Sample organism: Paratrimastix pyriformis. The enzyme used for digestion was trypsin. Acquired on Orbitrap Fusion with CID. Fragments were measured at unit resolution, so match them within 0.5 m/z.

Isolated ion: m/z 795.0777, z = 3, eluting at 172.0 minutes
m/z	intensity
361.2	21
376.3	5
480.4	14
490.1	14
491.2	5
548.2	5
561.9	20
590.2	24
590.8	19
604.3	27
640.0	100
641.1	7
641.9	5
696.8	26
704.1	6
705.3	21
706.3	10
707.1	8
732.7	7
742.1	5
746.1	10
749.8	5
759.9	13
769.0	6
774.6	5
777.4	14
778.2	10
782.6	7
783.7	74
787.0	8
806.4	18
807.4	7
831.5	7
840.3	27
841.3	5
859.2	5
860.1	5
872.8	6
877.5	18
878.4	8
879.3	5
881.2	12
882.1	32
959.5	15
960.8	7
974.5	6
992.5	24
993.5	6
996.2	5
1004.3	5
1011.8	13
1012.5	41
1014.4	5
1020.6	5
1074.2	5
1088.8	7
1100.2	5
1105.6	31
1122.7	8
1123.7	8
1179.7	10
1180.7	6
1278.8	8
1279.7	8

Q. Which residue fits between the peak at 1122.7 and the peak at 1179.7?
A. Delta = 57.0; match: glycine (G) (residue mass 57.0).

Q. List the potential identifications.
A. (+229.16)-SIGPFDLYGVLDATTNEWR (0.99)

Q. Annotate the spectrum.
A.
ion	m/z
b10^2+	640.0
y9	1105.6
y4	604.3
b14^2+	840.3
b11^2+	696.8
b9^2+	590.2
y8	992.5
y2	361.2
y5	705.3
b8^2+	561.9
y7	877.5
y6	806.4
b7	959.5
b7^2+	480.4
b9	1179.7
y5 M+1	706.3
b10	1278.8
b8	1122.7
b10 M+1	1279.7
y7 M+1	878.4
y6 M+1	807.4
y8 M+1	993.5
y8-H2O	974.5
b9 M+1	1180.7

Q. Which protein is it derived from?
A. Dynein heavy chain 1 (PAPYR_1981, A0ABQ8UXC6), residues 2049 to 2067.

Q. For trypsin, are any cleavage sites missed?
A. None present.

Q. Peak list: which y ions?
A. y2, y4, y5, y6, y7, y8 and y9.

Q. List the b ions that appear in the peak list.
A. b7, b8, b9, b10, b11 and b14.